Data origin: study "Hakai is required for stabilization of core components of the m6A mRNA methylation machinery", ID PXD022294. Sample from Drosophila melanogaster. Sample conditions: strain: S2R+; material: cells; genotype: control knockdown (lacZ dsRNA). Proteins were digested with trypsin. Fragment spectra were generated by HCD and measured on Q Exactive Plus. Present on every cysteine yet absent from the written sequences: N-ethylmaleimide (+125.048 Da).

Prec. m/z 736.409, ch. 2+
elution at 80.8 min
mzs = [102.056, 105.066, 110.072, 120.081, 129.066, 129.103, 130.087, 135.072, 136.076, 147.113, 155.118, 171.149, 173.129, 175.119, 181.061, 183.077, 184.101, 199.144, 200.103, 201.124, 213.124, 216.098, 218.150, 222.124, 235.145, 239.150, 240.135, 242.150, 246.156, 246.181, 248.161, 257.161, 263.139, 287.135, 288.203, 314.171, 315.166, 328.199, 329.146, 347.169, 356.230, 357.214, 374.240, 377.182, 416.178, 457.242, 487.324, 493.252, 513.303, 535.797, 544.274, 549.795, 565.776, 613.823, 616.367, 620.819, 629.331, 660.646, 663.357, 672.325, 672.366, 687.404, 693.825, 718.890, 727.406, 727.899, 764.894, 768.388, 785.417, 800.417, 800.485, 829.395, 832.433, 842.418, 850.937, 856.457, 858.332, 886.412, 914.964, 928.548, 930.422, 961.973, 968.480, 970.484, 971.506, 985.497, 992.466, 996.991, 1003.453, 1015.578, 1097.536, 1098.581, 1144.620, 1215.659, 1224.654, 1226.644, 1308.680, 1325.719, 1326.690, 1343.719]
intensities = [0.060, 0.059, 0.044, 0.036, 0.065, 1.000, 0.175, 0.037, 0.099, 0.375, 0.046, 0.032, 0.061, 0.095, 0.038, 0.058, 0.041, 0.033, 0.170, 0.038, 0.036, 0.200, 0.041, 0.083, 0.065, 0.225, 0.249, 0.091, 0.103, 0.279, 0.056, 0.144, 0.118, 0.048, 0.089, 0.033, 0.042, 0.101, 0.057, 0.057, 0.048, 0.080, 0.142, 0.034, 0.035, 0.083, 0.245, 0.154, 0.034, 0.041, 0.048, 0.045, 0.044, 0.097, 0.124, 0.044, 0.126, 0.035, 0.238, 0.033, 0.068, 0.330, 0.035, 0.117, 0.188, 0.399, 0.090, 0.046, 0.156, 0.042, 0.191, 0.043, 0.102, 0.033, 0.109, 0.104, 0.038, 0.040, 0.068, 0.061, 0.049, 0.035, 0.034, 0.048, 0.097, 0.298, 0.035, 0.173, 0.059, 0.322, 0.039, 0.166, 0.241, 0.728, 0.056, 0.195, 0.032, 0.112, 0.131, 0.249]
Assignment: KQAESQIAELQVK
Certainty: confident, 99%
Modifications: none; Molecular formula: C63H110N18O22; Bonds covered: 12 of 12; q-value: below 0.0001; Observed mass: 1470.803 Da; Residues the ladder does not order: none
Peak labels: 147.113 (y1), 246.181 (y2), 374.240 (y3), 487.324 (y4), 616.367 (y5), 687.404 (y6), 800.485 (y7), 928.548 (y8), 1015.578 (y9), 1144.620 (y10), 1215.659 (y11), 1343.719 (y12), 672.366 (y12++), 257.161 (b2), 328.199 (b3), 457.242 (b4), 544.274 (b5), 672.325 (b6), 785.417 (b7), 856.457 (b8), 985.497 (b9), 493.252 (b9++), 1098.581 (b10), 549.795 (b10++), 1226.644 (b11), 613.823 (b11++), 1325.719 (b12), 663.357 (b12++), 129.103 (y1-H2O), 130.087 (y1-NH3), 356.230 (y3-H2O), 357.214 (y3-NH3), 1326.690 (y12-NH3), 239.150 (b2-H2O), 240.135 (b2-NH3), 768.388 (b7-NH3), 1308.680 (b12-NH3), 727.406 (precursor-H2O++), 727.899 (precursor-NH3++), 200.103 (internal QA), 216.098 (internal SQ), 242.150 (internal QI), 314.171 (internal IAE), 329.146 (internal QAE), 416.178 (internal QAES), 102.056 (Imm-E)